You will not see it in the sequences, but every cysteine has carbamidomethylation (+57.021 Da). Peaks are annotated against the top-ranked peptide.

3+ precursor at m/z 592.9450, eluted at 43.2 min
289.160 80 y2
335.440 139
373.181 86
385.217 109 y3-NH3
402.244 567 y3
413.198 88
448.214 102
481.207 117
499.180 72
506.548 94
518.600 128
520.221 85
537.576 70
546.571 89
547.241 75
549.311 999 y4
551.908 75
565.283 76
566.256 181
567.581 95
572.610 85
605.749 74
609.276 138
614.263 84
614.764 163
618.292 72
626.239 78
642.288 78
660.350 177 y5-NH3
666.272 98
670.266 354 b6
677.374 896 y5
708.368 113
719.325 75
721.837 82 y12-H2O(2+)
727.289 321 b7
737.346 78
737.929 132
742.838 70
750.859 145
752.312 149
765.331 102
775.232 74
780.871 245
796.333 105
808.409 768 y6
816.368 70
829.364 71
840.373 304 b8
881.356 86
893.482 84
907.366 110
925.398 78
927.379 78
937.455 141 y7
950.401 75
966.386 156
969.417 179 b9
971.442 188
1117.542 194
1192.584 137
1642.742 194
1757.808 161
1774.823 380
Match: TNTTEVGLEMQFLNR with an aluminium ion in place of three protons (+23.958 Da); the site is not settled
Probability: 0.90
From protein: SusC-like TonB-dependent receptor (Fjoh_0403, A5FMY7)
Protein positions: 742-756
Observed mass: 1775.813 Da

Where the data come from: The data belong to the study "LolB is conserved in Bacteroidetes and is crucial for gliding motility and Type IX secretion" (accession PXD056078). Organism of origin: Flavobacterium johnsoniae. Enzymatic digestion was performed using trypsin. Instrument for these spectra: timsTOF Pro.